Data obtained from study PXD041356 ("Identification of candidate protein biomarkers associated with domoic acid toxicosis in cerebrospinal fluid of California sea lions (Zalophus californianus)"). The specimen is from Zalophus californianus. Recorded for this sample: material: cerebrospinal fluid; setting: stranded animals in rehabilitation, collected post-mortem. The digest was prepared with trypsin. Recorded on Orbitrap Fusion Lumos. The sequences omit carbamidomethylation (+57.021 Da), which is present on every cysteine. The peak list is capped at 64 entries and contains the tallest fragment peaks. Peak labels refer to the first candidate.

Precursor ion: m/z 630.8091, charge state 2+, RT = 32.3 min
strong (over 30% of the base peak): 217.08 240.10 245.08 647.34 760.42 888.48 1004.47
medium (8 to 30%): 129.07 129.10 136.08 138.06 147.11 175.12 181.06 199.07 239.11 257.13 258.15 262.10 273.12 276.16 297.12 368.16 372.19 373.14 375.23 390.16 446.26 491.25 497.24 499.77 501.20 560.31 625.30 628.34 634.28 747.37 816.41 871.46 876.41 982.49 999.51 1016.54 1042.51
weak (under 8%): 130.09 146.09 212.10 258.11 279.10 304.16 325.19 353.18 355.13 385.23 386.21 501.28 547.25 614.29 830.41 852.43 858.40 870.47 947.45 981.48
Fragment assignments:
129.10  y(1)-H2O
130.09  y(1)-NH3
147.11  y(1)
217.08  a(2)
240.10  int EQ-H2O
245.08  b(2)
257.13  int QQ
258.11  int EQ
258.15  y(2)-H2O
273.12  int SNA
276.16  y(2)
355.13  b(3)-H2O
372.19  int SNAV
373.14  b(3)
375.23  y(3)
386.21  int ISNA
446.26  y(4)
499.77  y(9)-H2O++
501.20  b(4)
560.31  y(5)
614.29  b(5)
647.34  y(6)
760.42  y(7)
870.47  y(8)-H2O
871.46  y(8)-NH3
888.48  y(8)
999.51  y(9)-NH3
1016.54  y(9)
Candidates, best first: {"DEQQISNAVEK": "99%"}
Chemical formula: C51H85N15O22 | Error: +3.4 ppm | Matched intensity: 62% | Backbone bonds with an ion: 9 of 10 | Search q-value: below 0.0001 | Order taken from the database: D1-E2